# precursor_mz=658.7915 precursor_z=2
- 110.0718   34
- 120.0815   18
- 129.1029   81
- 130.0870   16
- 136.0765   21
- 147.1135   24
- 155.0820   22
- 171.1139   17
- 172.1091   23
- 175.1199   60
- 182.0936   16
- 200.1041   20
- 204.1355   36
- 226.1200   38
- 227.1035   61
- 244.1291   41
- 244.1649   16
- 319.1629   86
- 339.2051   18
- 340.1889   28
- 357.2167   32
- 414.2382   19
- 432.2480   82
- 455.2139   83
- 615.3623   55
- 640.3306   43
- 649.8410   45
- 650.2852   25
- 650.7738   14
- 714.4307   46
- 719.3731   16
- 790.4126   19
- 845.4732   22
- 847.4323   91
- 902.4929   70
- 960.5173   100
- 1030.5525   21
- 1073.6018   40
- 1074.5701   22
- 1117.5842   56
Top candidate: RGYFDEEMNR (confidence 60%) / something unlisted (confidence 40%)
Ion assignments:
120.08	imm(F)
136.08	imm(Y)
175.12	y1
650.29	precursor-NH3++

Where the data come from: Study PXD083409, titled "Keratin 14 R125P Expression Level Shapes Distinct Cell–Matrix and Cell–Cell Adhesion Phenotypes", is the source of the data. Derived from Homo sapiens. Sample details: material: integrin adhesion complexes from keratinocytes; time: 72 h culture; extract: DTBP-crosslinked integrin adhesion complex isolation, in-gel trypsin digestion. Proteins were subjected to digestion with trypsin. Tandem mass spectra were obtained on Q Exactive HF.